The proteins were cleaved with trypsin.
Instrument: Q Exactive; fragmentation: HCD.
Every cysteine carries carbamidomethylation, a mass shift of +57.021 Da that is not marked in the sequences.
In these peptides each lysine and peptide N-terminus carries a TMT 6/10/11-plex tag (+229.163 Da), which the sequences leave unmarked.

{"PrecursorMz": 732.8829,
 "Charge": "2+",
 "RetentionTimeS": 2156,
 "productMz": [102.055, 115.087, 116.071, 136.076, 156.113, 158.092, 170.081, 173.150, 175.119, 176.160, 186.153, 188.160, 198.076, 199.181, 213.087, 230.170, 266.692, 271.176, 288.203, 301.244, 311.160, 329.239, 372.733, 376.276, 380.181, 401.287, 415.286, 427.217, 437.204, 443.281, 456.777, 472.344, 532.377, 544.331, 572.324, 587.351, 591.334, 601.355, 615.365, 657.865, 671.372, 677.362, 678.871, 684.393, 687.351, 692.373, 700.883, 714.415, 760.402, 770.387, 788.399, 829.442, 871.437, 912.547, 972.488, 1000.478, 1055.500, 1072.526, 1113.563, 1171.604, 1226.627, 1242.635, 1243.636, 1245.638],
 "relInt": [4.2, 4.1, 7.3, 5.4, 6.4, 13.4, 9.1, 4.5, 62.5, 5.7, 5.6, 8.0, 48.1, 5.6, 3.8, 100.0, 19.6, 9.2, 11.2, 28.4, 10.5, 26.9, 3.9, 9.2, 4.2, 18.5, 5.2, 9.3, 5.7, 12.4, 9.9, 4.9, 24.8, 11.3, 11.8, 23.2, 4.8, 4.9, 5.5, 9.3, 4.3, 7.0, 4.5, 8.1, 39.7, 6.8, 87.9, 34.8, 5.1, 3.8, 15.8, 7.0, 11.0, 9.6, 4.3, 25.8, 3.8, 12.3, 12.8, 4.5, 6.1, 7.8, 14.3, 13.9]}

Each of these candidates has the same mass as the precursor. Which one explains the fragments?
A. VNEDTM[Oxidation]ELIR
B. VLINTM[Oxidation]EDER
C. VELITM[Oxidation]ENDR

Option: A; peptide: VNEDTM[Oxidation]ELIR. b and y ions with a match: 9 for A, 2 for B and 2 for C.

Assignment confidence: 99%
Fragment annotation: 175.12 = y1 | 288.20 = y2 | 401.29 = y3 | 677.36 = y5 | 329.24 = b1 | 443.28 = b2 | 572.32 = b3 | 687.35 = b4 | 788.40 = b5 | 158.09 = y1-NH3 | 271.18 = y2-NH3 | 714.42 = y6-CH4SO | 760.40 = y6-H2O | 829.44 = y7-CH4SO | 1072.53 = y9-CH4SO | 770.39 = b5-H2O | 871.44 = b6-CH4SO | 1000.48 = b7-CH4SO | 1113.56 = b8-CH4SO | 301.24 = a1 | 415.29 = a2 | 544.33 = a3 | 700.88 = prec-CH4SO(2+) | 102.06 = immonium E | 230.17 = tag ion